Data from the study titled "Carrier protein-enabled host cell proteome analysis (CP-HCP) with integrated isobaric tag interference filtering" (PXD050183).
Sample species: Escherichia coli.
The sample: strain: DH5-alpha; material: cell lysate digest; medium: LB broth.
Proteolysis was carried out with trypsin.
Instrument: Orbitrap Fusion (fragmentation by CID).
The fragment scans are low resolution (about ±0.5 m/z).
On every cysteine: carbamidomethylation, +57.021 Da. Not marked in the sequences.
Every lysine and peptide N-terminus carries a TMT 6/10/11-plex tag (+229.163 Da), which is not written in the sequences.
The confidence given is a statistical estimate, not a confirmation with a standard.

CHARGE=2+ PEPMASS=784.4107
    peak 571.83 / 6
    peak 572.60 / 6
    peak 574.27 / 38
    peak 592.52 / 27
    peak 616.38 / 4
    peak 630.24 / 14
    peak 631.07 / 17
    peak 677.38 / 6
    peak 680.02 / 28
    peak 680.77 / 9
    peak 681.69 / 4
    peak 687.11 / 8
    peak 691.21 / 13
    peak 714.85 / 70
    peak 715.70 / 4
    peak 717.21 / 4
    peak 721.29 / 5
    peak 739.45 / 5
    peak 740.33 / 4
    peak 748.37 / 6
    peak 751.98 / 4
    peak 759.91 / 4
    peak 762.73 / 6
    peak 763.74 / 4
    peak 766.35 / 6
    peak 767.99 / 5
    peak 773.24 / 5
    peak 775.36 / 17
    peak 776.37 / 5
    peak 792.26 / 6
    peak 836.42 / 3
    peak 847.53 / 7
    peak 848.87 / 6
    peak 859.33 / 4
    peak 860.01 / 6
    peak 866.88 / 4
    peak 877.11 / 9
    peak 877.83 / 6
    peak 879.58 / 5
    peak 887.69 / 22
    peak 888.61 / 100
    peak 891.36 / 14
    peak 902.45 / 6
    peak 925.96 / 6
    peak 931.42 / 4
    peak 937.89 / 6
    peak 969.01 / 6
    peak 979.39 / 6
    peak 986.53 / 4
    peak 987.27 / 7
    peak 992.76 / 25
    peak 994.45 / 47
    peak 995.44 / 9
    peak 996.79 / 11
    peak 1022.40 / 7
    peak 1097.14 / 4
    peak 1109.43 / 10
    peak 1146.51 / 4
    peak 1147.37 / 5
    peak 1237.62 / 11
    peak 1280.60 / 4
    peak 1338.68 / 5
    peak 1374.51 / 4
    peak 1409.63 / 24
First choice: TGADFAVMSGGGIR 99%
Explained intensity: 23%
Cleavages seen: 7 of 13
Protein match: Protein UshA (ushA, P07024)
Species: Escherichia coli
Precursor neutral mass: 1566.807 Da
Peaks accounted for:
677.38: y7
994.45: y10
1237.62: y13
574.27: b4
721.29: b5
792.26: b6
891.36: b7
1022.40: b8
1280.60: b12
1109.43: y11 or b9
775.36: parent-H2O²⁺
995.44: y10 isotope